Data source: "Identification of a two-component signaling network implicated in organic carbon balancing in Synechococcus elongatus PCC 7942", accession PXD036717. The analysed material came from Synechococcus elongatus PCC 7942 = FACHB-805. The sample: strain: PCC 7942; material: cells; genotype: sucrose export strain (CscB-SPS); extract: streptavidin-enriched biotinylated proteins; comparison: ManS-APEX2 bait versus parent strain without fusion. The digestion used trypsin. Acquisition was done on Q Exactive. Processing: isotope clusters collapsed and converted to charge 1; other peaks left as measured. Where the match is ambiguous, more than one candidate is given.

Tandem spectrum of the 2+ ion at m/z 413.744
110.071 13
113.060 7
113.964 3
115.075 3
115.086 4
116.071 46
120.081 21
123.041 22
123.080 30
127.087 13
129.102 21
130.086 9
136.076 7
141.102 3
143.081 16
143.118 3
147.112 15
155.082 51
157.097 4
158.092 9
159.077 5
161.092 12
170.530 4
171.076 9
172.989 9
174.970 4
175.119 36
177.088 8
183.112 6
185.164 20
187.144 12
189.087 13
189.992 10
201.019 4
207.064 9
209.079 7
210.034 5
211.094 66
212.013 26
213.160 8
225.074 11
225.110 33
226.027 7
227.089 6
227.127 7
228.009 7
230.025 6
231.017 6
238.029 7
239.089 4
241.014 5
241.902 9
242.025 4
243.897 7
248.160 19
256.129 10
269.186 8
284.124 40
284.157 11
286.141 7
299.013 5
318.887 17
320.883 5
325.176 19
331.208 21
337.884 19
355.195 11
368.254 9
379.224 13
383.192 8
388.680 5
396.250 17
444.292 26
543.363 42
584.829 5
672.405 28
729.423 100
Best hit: PGEVIGVR
Chance of being right: 99%
Modifications: none | Chemical formula: C36H63N11O11 | Cleavages seen: 6 of 7 | Taxon: Synechococcus elongatus | Order not shown by the fragments: G6-V7
Fragment ions: [(127.087, "a(2)"), (155.082, "b(2)"), (158.092, "y(1)-NH3"), (175.119, "y(1)"), (256.129, "a(3)"), (284.124, "b(3)"), (286.141, "internal GEV"), (331.208, "y(3)"), (355.195, "a(4)"), (383.192, "b(4)"), (444.292, "y(4)"), (543.363, "y(5)"), (672.405, "y(6)"), (729.423, "y(7)")]